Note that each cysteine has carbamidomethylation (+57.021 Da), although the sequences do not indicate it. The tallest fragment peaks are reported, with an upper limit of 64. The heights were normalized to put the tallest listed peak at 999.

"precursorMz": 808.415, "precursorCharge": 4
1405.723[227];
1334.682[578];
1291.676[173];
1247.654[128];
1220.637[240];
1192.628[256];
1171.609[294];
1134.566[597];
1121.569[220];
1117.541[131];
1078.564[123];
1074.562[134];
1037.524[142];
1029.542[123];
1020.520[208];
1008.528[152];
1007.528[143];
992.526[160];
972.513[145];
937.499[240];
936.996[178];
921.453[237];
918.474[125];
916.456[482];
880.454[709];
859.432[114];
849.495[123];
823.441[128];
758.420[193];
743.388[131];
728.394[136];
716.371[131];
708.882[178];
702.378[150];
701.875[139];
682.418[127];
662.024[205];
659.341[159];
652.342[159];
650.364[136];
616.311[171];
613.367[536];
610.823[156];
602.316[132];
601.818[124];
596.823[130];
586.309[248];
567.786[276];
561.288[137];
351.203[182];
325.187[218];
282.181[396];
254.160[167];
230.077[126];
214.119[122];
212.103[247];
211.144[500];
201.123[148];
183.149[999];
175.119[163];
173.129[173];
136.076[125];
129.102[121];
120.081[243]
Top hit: GAGRPEAALIHETLVEDLAEELGMDPVEIR
How sure: 90%
Modified residues: none
Theoretical neutral mass: 3229.6289 Da
Intensity explained: 26%
Cleavages seen: 14 of 29
Residues whose order the peaks leave open: G1-L9, I10-E12, E16-D17, P26-I29
Peaks accounted for:
- y1, 175.12
- b12^2, 601.82
- b12^2+i, 602.32
- y5, 613.37
- b13^2, 652.34
- b14^2, 708.88
- y6, 728.39
- b15^2, 758.42
- b9, 823.44
- y7, 859.43
- b17^2, 880.45
- y8, 916.46
- b18^2, 937.00
- b18^2+i, 937.50
- b19^2, 972.51
- y9, 1029.54

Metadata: Recorded for this sample: organism: Metallosphaera javensis; material: whole cells; treatment: none (host monoculture). The protease here was trypsin. The instrument in this experiment was Orbitrap Exploris 480; ions were fragmented by HCD.